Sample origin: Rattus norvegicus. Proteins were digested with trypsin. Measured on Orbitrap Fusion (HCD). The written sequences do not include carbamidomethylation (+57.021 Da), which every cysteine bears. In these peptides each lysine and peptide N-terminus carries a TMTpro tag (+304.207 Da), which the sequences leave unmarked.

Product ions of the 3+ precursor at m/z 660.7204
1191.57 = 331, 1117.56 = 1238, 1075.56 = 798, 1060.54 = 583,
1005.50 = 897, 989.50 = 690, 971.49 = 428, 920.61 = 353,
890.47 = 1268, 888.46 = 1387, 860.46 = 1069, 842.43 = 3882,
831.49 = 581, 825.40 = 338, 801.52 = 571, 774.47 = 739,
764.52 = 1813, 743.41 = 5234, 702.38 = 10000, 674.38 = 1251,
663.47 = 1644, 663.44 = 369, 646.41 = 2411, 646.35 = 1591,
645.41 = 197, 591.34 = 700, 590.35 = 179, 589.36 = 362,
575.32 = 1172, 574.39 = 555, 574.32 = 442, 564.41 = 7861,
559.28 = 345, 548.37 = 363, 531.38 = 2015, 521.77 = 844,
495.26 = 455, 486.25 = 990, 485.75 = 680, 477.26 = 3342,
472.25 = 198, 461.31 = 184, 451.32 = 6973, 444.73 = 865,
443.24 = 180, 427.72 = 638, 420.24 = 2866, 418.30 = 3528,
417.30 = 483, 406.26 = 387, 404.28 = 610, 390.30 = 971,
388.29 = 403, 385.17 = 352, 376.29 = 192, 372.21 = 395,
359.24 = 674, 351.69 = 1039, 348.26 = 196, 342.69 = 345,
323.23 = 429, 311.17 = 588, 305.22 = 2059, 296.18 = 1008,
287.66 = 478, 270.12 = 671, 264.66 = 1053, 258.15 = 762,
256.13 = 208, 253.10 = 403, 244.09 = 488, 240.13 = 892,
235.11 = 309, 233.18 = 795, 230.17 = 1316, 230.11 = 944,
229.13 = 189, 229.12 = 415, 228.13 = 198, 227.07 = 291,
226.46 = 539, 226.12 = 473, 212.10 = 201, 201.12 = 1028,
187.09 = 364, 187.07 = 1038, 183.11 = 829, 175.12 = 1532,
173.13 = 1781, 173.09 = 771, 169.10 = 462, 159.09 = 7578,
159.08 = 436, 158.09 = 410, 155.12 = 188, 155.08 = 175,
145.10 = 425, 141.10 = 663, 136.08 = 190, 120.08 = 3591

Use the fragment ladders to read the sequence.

In neutral form, the 3+ precursor at m/z 660.7204 has a mass of 1979.139 Da.

With water plus a proton (19.018) as the starting point, the y ladder from the C-terminus reads:
y1 451.32: +432.30 = K(+304.21)
y2 564.41: +113.09 = L/I
y3 663.47: +99.06 = V
y4 764.52: +101.05 = T
y? 920.61: +156.09 = a gap, perhaps R, or G + V
Beyond the last y ion, up to the whole peptide (MH+): 1059.54 = an unresolved gap

Stepping through the b ions from the N-terminus, beginning from a proton (1.007):
b1 420.24: +419.23 = D with the terminal +304.21
b2 477.26: +57.02 = G
b3 574.32: +97.06 = P
b4 702.38: +128.06 = Q
b5 888.46: +186.08 = W
b6 989.50: +101.04 = T
b7 1060.54: +71.04 = A
b8 1117.56: +57.02 = G

Between the cleavages of b 1117.56 and y 764.52, by the precursor mass: 99.07 = V

The peptide that matches is DGPQWTAGVTVLK, with a calculated mass of 1979.134 Da. Caveat: nothing in these steps tells L from I.

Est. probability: 0.99
Explained peaks:
  702.38 b4
  564.41 y2
  159.09 imm(W)
  451.32 y1
  477.26 b2
  420.24 b1
  305.22 cleaved tag
  764.52 y4
  173.13 int VT-CO
  663.47 y3
  888.46 b5
  674.38 a4
  1117.56 b8
  860.46 a5
  201.12 int VT
  230.11 int TAG
  240.13 int GVT-H2O
  183.11 int VT-H2O
  173.09 int TA
  258.15 int GVT
  989.50 b6
  1060.54 b7
  226.12 int PQ
  574.32 b3
  971.49 b6-H2O
  145.10 int TA-CO
  920.61 y6
  212.10 int TAG-H2O
  228.13 int AGV
  155.08 int GP